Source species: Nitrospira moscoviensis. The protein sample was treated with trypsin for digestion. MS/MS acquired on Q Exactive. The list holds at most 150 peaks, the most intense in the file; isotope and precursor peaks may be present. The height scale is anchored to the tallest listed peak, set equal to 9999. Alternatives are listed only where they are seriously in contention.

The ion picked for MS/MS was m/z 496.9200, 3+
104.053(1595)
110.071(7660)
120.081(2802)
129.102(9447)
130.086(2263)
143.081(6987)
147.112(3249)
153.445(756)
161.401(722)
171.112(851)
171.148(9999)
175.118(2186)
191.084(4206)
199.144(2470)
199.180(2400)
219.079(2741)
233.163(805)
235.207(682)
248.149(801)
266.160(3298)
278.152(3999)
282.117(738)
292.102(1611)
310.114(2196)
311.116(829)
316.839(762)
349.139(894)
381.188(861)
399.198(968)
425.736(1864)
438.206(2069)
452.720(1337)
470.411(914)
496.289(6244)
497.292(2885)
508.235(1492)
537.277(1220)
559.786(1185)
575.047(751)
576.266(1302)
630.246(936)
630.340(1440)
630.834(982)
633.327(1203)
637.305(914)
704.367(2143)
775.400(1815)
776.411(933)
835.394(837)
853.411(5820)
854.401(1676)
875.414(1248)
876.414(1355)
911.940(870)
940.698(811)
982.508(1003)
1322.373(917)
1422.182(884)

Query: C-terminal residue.
Lysine, written K.

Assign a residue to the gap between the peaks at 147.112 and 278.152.
The two peaks differ by 131.040; this matches methionine (M), residue mass 131.040.

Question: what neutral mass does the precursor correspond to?
Computed: 1487.738 Da. Method: (m/z − 1.00728) × 3.

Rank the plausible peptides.
VVGDHKPTFTEMK (very strong)

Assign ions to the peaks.
104.053 → imm M
110.071 → imm H
120.081 → imm F
129.102 → y1-H2O
130.086 → y1-NH3
147.112 → y1
171.148 → a2
199.144 → b2
278.152 → y2
310.114 → int. GDH
311.116 → int. GDH isotope
381.188 → int. DHK
438.206 → int. GDHK
559.786 → y9++
576.266 → int. PTFTE
637.305 → y5-H2O
835.394 → y7-H2O
853.411 → y7